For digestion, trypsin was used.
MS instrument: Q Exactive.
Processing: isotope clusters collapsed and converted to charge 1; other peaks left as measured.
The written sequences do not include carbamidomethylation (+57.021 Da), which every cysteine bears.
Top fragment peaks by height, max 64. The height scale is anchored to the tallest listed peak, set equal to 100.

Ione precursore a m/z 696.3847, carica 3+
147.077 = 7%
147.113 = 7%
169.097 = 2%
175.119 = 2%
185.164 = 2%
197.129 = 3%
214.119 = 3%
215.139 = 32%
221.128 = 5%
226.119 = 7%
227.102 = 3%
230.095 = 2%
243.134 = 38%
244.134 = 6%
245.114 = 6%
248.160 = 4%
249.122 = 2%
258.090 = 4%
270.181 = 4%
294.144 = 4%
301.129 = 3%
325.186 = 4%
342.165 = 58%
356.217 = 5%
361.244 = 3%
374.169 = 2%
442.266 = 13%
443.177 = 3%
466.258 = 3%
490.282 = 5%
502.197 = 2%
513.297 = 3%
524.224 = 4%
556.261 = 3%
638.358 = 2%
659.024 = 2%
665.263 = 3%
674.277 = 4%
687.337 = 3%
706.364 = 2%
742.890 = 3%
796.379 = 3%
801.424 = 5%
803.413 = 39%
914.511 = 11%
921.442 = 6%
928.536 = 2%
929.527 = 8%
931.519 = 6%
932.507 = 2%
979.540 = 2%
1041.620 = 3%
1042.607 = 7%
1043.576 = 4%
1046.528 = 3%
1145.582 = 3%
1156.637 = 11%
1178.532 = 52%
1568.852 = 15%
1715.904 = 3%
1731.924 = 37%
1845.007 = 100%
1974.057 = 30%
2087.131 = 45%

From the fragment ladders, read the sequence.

Precursor m/z 696.3847, charge 3+, neutral mass 2086.132 Da.

y series read C-terminus first; origin at water plus a proton (19.018):
y1 147.113: +128.095 = K
y2 248.160: +101.047 = T
y3 361.244: +113.084 = L/I
y4 490.282: +129.038 = E
y6 706.364: +216.082 = a gap consistent with D + T, or E + S
y7 803.413: +97.049 = P
y8 931.519: +128.106 = K
y9 1046.528: +115.009 = D
y ion 1568.852: +522.324 = residues not identified by this step
y ion 1731.924: +163.072 = Y
y ion 1845.007: +113.083 = L/I
y ion 1974.057: +129.050 = E
The whole peptide (MH+) lies 113.08 above the last y ion, matching L/I

b-ion series, N-terminus onward, starting at 1.007 (a proton):
b2 243.134: +242.127 = a gap consistent with E + L/I, or K + N
b3 356.217: +113.083 = L/I
b ion 928.536: +572.319 = residues not identified by this step
b ion 1041.620: +113.084 = L/I
b ion 1156.637: +115.017 = D

Between the cleavages of b 928.536 and y 1568.852, by the precursor mass: 409.24 = residues not identified by this step

These steps get as far as LELY[409.24 Da]LDKP[216.082 Da]ELTK, leaving the gaps open. Any L could be I.

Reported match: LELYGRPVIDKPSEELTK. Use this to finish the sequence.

GRPV accounts for the 409.24 gap (calc. 409.244).
SE accounts for the 216.082 gap (calc. 216.075).
Calculated mass 2086.131 Da; observed 2086.132 Da.

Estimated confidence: 0.99
Peak assignments:
147.113 → y1
197.129 → internal PV
215.139 → a2
243.134 → b2
248.160 → y2
356.217 → b3
361.244 → y3
443.177 → internal PSEE
466.258 → y8++
490.282 → y4
556.261 → internal PSEEL
706.364 → y6
803.413 → y7
928.536 → b8
931.519 → y8
1041.620 → b9
1046.528 → y9
1156.637 → b10
1568.852 → y14
1731.924 → y15
1845.007 → y16
1974.057 → y17
2087.131 → prec